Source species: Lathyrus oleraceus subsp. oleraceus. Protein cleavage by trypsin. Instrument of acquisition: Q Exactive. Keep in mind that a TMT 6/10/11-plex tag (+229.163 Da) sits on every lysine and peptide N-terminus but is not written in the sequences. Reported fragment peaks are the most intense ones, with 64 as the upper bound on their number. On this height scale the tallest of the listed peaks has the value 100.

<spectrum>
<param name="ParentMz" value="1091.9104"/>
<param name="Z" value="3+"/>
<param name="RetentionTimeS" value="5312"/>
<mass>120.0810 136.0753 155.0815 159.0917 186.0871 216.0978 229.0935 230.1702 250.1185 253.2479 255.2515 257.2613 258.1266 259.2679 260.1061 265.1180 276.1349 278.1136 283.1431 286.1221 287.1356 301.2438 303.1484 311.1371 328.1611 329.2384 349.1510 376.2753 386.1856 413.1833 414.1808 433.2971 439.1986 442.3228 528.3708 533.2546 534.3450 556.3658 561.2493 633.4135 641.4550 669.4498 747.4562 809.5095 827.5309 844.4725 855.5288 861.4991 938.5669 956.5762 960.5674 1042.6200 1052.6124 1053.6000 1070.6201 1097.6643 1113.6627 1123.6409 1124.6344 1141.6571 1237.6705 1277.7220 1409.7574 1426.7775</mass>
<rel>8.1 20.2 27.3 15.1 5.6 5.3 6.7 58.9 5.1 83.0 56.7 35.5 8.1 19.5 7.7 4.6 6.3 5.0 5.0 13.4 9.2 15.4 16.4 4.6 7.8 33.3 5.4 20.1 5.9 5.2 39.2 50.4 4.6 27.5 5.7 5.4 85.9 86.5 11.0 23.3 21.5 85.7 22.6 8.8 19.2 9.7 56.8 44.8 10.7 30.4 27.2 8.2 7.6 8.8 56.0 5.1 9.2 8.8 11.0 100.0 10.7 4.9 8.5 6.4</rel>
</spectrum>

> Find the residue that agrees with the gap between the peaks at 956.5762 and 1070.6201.
Gap of 114.0439 observed, consistent with residue mass 114.0429 for asparagine (N).

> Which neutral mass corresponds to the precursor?
The m/z less the proton mass (1.00728), all multiplied by 3, is 3272.709 Da.

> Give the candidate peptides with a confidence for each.
VLNLWTNAPGMQFYTANYVNNVTGK
Estimated probability: 0.99
Next best: none

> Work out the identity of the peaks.
376.2753 y1, 433.2971 y2, 534.3450 y3, 633.4135 y4, 747.4562 y5, 861.4991 y6, 960.5674 y7, 1123.6409 y8, 1237.6705 y9, 1409.7574 y11, 329.2384 b1, 442.3228 b2, 556.3658 b3, 669.4498 b4, 855.5288 b5, 956.5762 b6, 1070.6201 b7, 1141.6571 b8, 1426.7775 b11, 844.4725 y6-17, 938.5669 b6-18, 1052.6124 b7-18, 1053.6000 b7-17, 1124.6344 b8-17, 1277.7220 b10-18, 301.2438 a1, 528.3708 a3, 641.4550 a4, 827.5309 a5, 1042.6200 a7, 1113.6627 a8, 155.0815 PG internal, 186.0871 NA internal, 216.0978 TN internal, 229.0935 NN internal, 250.1185 NY-28 internal, 260.1061 MQ internal, 265.1180 YT internal, 276.1349 QF internal, 278.1136 NY internal, 283.1431 FY-28 internal, 286.1221 PGM internal, 287.1356 TNA internal, 311.1371 FY internal, 328.1611 VNN internal, 349.1510 ANY internal, 414.1808 PGMQ internal, 439.1986 QFY internal, 561.2493 PGMQF internal, 120.0810 F immonium, 136.0753 Y immonium, 159.0917 W immonium, 230.1702 whole tag

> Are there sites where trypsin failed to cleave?
No site was missed.

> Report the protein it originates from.
Aldose 1-epimerase (KIW84_010805, A0A9D4YN18, Pisum sativum), residues 262 to 286.

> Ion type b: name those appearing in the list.
b1, b2, b3, b4, b5, b6, b7, b8 and b11.